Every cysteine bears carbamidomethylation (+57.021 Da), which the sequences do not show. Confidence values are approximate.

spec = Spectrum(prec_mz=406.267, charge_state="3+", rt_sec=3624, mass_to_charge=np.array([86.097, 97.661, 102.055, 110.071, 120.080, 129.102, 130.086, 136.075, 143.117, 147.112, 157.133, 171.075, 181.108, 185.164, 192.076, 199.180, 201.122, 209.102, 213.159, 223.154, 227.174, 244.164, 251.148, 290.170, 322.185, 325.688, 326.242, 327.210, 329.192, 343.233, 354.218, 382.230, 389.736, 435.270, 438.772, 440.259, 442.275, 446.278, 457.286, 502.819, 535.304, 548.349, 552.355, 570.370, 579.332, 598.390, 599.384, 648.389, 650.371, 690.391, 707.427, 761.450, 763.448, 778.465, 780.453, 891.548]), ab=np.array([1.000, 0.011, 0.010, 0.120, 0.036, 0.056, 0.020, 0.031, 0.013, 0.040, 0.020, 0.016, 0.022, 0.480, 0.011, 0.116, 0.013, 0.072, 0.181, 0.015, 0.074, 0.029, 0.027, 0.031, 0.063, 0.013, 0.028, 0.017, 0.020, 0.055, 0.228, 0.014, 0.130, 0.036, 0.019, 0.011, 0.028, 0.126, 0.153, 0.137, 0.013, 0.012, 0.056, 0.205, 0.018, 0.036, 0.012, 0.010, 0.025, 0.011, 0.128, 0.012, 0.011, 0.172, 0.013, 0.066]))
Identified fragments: 147.112 -> y(1) | 244.164 -> y(2) | 457.286 -> y(4) | 570.370 -> y(5) | 707.427 -> y(6) | 354.218 -> y(6)^2 | 778.465 -> y(7) | 389.736 -> y(7)^2 | 891.548 -> y(8) | 446.278 -> y(8)^2 | 502.819 -> y(9)^2 | 552.355 -> y(10)^2 | 213.159 -> b(2) | 326.242 -> b(3) | 129.102 -> y(1)-H2O | 130.086 -> y(1)-NH3 | 440.259 -> y(4)-NH3 | 185.164 -> a(2) | 181.108 -> internal-AH-CO | 199.180 -> internal-IL-CO | 209.102 -> internal-AH | 223.154 -> internal-HL-CO | 227.174 -> internal-IL | 251.148 -> internal-HL | 322.185 -> internal-LAH | 327.210 -> internal-LGR | 435.270 -> internal-ILAH | 86.097 -> immonium L/I | 110.071 -> immonium H
Best candidate: IVILAHLGRPK (prob. 0.99)
Modified residues: none; Formula: C57H101N17O12; Observed mass: 1215.779 Da

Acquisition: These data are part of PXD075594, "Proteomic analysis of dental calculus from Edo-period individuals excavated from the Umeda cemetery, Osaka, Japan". Sample details: organism: Homo sapiens; material: dental calculus (archaeological). The peptides result from digestion with trypsin. Setup: Q Exactive Plus, HCD.